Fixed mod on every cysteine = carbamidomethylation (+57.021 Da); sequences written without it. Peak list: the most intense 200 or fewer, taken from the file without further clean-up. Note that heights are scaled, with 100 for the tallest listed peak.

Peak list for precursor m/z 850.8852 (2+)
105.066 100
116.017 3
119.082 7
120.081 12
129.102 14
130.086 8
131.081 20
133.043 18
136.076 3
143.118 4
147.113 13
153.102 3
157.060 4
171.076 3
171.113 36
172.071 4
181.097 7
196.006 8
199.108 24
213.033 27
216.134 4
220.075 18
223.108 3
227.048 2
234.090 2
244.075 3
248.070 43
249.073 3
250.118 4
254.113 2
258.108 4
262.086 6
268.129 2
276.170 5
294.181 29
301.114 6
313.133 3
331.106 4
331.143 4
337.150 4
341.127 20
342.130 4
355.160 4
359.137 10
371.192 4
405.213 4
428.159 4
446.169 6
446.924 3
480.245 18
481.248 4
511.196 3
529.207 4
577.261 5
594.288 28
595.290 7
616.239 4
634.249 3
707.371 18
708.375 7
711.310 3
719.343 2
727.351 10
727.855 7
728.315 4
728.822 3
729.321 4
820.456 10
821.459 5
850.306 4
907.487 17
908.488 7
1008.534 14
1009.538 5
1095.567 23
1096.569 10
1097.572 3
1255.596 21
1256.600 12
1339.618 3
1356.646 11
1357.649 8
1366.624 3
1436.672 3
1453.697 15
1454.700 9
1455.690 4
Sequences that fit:
1. SCPTCSTSLLNGEFK | 0.99
Modified residues: only the fixed ones
Monoisotopic mass: 1699.7546 Da
Precursor error: +0.8 ppm
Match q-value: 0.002
Organism: Mus musculus
Peptide ends: one end was not made by the enzyme
Residues the ladder does not order: S1-C2, G12-E13
Peak assignments:
| m/z | ion |
|---|---|
| 120.08 | imm(F) |
| 129.10 | y1-H2O |
| 130.09 | y1-NH3 |
| 133.04 | imm(C(cam)) |
| 147.11 | y1 |
| 171.11 | internal PT-CO |
| 172.07 | internal NG |
| 181.10 | internal PT-H2O |
| 199.11 | internal PT |
| 220.08 | a2 |
| 234.09 | internal TC-CO |
| 244.08 | internal TC-H2O |
| 248.07 | b2 |
| 249.07 | b2 isotope |
| 262.09 | internal TC |
| 276.17 | y2-H2O |
| 294.18 | y2 |
| 301.11 | internal NGE |
| 341.13 | internal CPT-H2O |
| 342.13 | internal CPT-H2O isotope |
| 359.14 | internal CPT |
| 405.21 | y3-H2O |
| 428.16 | b4-H2O |
| 446.17 | b4 |
| 480.25 | y4 |
| 481.25 | y4 isotope |
| 577.26 | y5-NH3 |
| 594.29 | y5 |
| 595.29 | y5 isotope |
| 634.25 | internal PTCSTS |
| 707.37 | y6 |
| 708.38 | y6 isotope |
| 727.35 | y13++ |
| 727.86 | y13++ isotope |
| 820.46 | y7 |
| 821.46 | y7 isotope |
| 907.49 | y8 |
| 908.49 | y8 isotope |
| 1008.53 | y9 |
| 1009.54 | y9 isotope |
| 1095.57 | y10 |
| 1096.57 | y10 isotope |
| 1097.57 | y10 2nd isotope |
| 1255.60 | y11 |
| 1256.60 | y11 isotope |
| 1339.62 | y12-NH3 |
| 1356.65 | y12 |
| 1357.65 | y12 isotope |
| 1436.67 | y13-NH3 |
| 1453.70 | y13 |
| 1454.70 | y13 isotope |
| 1455.69 | y13 2nd isotope |

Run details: Sample: Mus musculus. Protease used: trypsin. Data were collected on Q Exactive.